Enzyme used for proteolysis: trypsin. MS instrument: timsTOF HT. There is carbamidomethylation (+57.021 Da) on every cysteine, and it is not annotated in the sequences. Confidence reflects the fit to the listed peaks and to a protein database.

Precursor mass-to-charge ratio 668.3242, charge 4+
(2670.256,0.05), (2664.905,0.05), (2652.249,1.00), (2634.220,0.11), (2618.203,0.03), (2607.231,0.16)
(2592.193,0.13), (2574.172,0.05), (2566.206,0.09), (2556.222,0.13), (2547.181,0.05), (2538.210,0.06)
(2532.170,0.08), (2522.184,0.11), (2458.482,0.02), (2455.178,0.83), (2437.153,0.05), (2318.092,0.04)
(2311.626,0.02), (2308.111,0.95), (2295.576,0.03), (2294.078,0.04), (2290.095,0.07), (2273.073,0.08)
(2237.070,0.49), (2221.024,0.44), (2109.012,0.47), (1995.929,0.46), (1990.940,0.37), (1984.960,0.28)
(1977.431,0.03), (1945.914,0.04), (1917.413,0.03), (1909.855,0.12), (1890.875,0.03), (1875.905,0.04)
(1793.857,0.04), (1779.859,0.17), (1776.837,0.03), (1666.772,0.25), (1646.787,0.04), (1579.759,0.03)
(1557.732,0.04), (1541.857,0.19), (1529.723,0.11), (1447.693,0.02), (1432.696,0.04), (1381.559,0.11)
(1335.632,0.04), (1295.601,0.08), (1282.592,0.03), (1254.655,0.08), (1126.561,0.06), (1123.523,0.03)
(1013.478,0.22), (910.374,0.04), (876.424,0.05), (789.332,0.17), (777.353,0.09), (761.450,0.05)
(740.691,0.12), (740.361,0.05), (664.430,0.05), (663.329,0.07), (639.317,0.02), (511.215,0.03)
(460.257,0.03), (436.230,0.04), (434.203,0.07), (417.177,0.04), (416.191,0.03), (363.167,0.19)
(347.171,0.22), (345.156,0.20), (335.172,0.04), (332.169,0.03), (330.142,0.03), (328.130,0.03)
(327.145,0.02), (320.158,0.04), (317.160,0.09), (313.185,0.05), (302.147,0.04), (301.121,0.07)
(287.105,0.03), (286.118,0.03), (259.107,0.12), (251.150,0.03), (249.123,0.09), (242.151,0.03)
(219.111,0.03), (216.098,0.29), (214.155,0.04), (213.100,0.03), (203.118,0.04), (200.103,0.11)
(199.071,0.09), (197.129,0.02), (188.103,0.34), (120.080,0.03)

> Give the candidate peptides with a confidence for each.
NTFAQLSELHCDKLHVDPENFR [very high, 99%]

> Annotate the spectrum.
120.080: imm. F | 188.103: a2 | 199.071: b2-NH3 | 200.103: AQ internal | 214.155: QL-CO internal | 216.098: b2 | 219.111: FA internal | 242.151: QL internal | 249.123: TF internal | 251.150: LH internal | 302.147: TFA-H2O internal | 313.185: AQL internal | 320.158: TFA internal | 335.172: a3 | 345.156: b3-H2O | 347.171: FAQ internal | 363.167: b3 | 416.191: b4-H2O | 417.177: b4-NH3 | 434.203: b4 | 436.230: y3 | 460.257: FAQL internal | 777.353: y6 | 876.424: y7 | 1013.478: y8 | 1126.561: y9 | 1254.655: y10 | 1335.632: precursor++ | 1529.723: y12 | 1666.772: y13 | 1776.837: b15-H2O | 1779.859: y14 | 1875.905: b16-H2O | 1890.875: y15-H2O | 1990.940: b17-H2O | 1995.929: y16 | 2109.012: y17 | 2237.070: y18 | 2290.095: y19-H2O | 2308.111: y19 | 2437.153: y20-H2O | 2455.178: y20 | 2538.210: y21-H2O | 2556.222: y21 | 2670.256: precursor

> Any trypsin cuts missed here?
Cleavage did not occur after K13; the total is 1.

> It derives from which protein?
Hemoglobin subunit epsilon 1 (LOC106048582, A0A8B9DVS6, Anser cygnoides), residues 111 to 132 (shared; other genes: 1).

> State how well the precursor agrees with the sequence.
Theory gives m/z 668.3237; the error is then +0.8 ppm.